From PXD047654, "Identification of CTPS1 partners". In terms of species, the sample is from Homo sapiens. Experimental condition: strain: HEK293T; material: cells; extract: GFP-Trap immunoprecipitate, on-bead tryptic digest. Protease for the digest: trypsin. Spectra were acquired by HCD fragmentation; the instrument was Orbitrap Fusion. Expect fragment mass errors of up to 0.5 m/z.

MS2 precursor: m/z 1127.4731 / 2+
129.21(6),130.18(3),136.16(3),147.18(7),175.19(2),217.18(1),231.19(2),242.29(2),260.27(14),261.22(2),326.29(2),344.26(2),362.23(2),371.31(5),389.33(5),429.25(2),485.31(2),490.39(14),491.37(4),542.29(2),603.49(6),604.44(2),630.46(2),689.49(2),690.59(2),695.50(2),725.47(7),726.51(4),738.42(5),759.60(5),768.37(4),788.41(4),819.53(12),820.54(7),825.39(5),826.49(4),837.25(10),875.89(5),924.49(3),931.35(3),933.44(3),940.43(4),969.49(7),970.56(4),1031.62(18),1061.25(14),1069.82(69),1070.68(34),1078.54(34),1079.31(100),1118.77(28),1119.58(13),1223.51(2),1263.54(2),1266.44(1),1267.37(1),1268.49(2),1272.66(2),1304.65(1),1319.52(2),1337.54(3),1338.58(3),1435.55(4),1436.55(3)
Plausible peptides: {"DTYSDRSGSSS(ph)PDSEITELK": "weak, 55%", "DTYSDRSGSS(ph)SPDSEITELK": "weak, 40%"}
The site of the modification is ambiguous.
Species: Homo sapiens
Precursor neutral mass: 2252.932 Da
Peaks accounted for for the leading candidate: y_1-H2O+ at 129.21 | Y immonium at 136.16 | y_1+ at 147.18 | b_2+ at 217.18 | y_2-H2O+ at 242.29 | y_2+ at 260.27 | b_3-H2O+ at 362.23 | y_3-H2O+ at 371.31 | y_3+ at 389.33 | y_4+ at 490.39 | y_4+ isotope at 491.37 | y_5+ at 603.49 | y_5+ isotope at 604.44 | b_6+ at 738.42 | y_7+ at 819.53 | y_7+ isotope at 820.54 | b_7+ at 825.39 | y_15++ at 837.25 | b_17++ at 933.44 | b_9+ at 969.49 | y_9+ at 1031.62 | y_19-H2O++ at 1061.25 | y_19++ at 1069.82 | prec-H3PO4++ at 1078.54 | prec-H2O++ at 1118.77 | b_11+ at 1223.51 | b_13-H3PO4+ at 1337.54 | b_13-H3PO4+ isotope at 1338.58 | b_13+ at 1435.55 | b_13+ isotope at 1436.55